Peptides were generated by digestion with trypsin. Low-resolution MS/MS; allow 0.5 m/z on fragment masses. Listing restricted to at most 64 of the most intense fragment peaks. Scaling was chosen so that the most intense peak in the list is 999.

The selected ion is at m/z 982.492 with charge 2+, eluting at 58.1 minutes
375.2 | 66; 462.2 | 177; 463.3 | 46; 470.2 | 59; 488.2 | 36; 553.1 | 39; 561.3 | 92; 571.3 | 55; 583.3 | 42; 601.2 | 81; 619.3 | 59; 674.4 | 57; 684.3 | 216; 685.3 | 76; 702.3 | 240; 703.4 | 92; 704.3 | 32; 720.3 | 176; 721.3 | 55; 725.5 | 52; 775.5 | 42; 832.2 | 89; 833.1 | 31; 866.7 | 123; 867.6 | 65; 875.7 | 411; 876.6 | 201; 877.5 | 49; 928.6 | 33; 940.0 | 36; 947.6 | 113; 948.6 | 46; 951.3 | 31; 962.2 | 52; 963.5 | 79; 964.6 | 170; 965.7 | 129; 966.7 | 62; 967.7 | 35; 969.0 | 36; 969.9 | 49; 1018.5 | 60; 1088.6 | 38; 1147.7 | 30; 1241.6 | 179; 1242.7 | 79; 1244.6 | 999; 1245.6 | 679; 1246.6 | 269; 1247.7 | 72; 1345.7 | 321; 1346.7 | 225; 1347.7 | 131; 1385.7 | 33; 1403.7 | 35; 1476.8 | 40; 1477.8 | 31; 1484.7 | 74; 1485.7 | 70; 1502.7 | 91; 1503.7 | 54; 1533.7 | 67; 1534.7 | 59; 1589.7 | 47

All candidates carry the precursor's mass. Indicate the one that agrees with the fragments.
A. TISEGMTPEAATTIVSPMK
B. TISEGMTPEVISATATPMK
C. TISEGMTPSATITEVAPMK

Candidate A: TISEGMTPEAATTIVSPMK.

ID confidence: confident, 99%
Peaks accounted for:
y_3	375.2
y_4	462.2
y_4 iso1	463.3
b_5-H2O	470.2
b_5	488.2
y_5	561.3
b_6-H2O	601.2
b_6	619.3
y_6	674.4
b_7-H2O	702.3
b_7-H2O iso1	703.4
b_7	720.3
b_7 iso1	721.3
y_7	775.5
y_16++	832.2
y_17-H2O++	866.7
y_17++	875.7
y_9	947.6
y_9 iso1	948.6
y_10	1018.5
y_11	1147.7
y_12	1244.6
y_12 iso1	1245.6
y_13	1345.7
y_13 iso1	1346.7
b_14-H2O	1385.7
b_14	1403.7
y_14	1476.8
y_14 iso1	1477.8
b_15-H2O	1484.7
b_15-H2O iso1	1485.7
b_15	1502.7
b_15 iso1	1503.7
y_15	1533.7
y_15 iso1	1534.7
b_16	1589.7